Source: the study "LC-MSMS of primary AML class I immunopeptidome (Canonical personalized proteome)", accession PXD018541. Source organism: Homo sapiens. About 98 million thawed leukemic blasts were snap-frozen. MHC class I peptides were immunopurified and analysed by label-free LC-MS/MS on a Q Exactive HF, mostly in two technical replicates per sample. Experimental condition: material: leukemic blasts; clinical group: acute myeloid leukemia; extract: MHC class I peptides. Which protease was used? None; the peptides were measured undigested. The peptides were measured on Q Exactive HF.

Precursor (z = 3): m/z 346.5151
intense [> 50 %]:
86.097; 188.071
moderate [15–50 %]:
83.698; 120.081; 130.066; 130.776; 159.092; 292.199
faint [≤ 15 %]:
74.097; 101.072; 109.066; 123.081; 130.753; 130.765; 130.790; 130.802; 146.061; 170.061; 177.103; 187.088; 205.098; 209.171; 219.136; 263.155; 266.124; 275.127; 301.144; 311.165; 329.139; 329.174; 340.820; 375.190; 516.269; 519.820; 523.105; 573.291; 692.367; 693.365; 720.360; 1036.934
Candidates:
  GAHHLGFLW (99%)
Precursor mass error: -0.8 ppm
Explained intensity: 45%
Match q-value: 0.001
Source protein: Cytochrome P450 7B1 (CYP7B1, O75881)
Position in protein: 283-291
Residues the ladder does not order: G1-H3, H4-L5
Identified fragments: y1 (205.098), b3 (266.124), b5 (516.269), b6 (573.291), b7 (720.360), y1-H2O (187.088), a2 (101.072), a7 (692.367), int. HH (275.127), immonium L/I (86.097), immonium F (120.081), immonium W (159.092)